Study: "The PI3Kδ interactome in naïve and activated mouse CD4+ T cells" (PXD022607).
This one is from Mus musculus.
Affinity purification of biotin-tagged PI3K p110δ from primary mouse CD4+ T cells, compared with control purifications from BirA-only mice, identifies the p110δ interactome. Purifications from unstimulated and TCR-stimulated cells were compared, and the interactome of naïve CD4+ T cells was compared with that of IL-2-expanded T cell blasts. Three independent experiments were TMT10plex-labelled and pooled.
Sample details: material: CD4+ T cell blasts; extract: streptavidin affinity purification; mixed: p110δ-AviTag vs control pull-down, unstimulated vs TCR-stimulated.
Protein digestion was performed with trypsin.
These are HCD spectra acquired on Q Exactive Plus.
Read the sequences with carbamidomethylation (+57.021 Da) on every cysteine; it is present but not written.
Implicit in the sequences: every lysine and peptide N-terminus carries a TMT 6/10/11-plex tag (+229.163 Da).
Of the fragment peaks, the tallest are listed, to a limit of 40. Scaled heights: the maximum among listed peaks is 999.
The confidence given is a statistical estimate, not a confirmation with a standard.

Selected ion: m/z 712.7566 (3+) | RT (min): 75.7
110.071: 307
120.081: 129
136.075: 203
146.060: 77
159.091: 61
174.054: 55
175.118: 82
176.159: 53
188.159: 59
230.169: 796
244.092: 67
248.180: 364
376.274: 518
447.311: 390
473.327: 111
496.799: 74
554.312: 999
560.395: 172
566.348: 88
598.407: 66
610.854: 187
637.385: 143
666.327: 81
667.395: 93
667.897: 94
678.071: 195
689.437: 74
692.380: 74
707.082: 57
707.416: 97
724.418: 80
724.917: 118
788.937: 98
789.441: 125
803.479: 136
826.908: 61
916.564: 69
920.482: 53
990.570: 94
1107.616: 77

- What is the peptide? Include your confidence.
  NKYQDILNEIAK - 99%

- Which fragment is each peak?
  136.08 immonium Y
230.17 intact tag
244.09 internal-QD
376.27 y1+
447.31 y2+
496.80 b4++
554.31 b5++
560.40 y3+
610.85 b6++
667.40 b7++
667.90 b7++ isotope
689.44 y4+
707.08 precursor-NH3+++
707.42 precursor-NH3+++ isotope
724.42 b8++
724.92 b8++ isotope
788.94 b9++
789.44 b9++ isotope
803.48 y5+
916.56 y6+
1107.62 b5+

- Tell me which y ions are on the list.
  y1, y2, y3, y4, y5 and y6.

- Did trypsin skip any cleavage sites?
  Count: 1. Location: after K2.

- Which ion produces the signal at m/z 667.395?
  The ion b7++ accounts for m/z 667.395: the first 7 residues (NKYQDIL), charge 2+.